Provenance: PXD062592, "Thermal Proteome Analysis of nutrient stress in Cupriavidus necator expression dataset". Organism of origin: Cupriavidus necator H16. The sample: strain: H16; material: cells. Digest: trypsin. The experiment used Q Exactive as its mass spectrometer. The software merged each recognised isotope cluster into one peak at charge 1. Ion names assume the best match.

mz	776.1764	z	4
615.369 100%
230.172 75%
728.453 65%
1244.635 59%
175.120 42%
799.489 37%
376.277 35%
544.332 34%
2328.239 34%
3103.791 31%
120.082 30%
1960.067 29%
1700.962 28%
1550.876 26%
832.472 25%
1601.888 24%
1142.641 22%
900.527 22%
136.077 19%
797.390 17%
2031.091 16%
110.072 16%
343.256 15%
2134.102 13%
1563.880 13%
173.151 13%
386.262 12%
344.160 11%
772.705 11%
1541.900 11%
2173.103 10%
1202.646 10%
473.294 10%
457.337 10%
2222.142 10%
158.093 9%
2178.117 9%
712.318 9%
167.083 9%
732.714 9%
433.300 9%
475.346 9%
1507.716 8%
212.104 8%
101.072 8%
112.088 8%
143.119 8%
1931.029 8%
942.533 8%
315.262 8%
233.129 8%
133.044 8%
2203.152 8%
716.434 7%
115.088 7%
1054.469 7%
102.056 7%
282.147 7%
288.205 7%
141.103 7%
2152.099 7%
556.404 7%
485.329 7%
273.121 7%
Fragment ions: 175.120 y1, 288.205 y2, 832.472 y7, 1244.635 y11, 1601.888 y12, 1700.962 y13, 1960.067 y15, 2031.091 y16, 473.294 b3, 544.332 b4, 615.369 b5, 728.453 b6, 799.489 b7, 1142.641 b11, 158.093 y1-NH3, 273.121 int. TGN, 344.160 int. ATGN, 457.337 int. VK[TMT6plex], 556.404 int. VVK[TMT6plex], 716.434 int. C[Carbamidomethyl]VVK[TMT6plex], 102.056 imm(E), 112.088 imm(R-NH3), 133.044 imm(C(cam)), 230.172 whole tag
Match: [TMT6plex]-SVGAALATGNAC[Carbamidomethyl]VVK[TMT6plex]PAEDAC[Carbamidomethyl]LSLLR, probability 99%
Calculated mass: 3100.6779 Da
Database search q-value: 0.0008